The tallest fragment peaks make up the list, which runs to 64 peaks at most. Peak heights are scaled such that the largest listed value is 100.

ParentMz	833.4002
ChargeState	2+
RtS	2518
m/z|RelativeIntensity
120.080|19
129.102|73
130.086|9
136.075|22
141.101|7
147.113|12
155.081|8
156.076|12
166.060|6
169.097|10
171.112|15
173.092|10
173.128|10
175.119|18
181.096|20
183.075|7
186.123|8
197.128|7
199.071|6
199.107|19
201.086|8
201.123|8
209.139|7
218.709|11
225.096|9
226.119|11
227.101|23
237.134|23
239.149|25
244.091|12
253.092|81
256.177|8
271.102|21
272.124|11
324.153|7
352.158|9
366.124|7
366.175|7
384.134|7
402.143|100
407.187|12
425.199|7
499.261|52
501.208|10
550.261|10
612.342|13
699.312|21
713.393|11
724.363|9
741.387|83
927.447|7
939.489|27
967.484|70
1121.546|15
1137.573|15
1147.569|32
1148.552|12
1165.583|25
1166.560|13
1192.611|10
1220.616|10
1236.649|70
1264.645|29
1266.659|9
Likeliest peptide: VRQDLEPEPTVHDM
ID confidence: very high
Elemental formula: C70H112N20O25S; Theoretical neutral mass: 1664.7828 Da; Matched intensity: 50%; Cleavages seen: 7 of 13; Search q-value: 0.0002; Measured neutral mass: 1664.786 Da
Ion assignments: 402.14 y3 | 501.21 y4 | 699.31 y6 | 256.18 b2 | 499.26 b4 | 612.34 b5 | 741.39 b6 | 967.48 b8 | 1165.58 b10 | 1264.65 b11 | 384.13 y3-H2O | 239.15 b2-NH3 | 724.36 b6-NH3 | 1147.57 b10-H2O | 1148.55 b10-NH3 | 713.39 a6 | 939.49 a8 | 1236.65 a11 | 324.15 internal-PEP | 425.20 internal-PEPT | 550.26 internal-PTVHD

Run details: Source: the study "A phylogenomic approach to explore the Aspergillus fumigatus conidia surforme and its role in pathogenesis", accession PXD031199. Sample conditions: material: conidial surface peptides (trypsin shaving); medium: potato dextrose agar. The digesting enzyme was trypsin. The mass spectrometer used for acquisition was Q Exactive HF.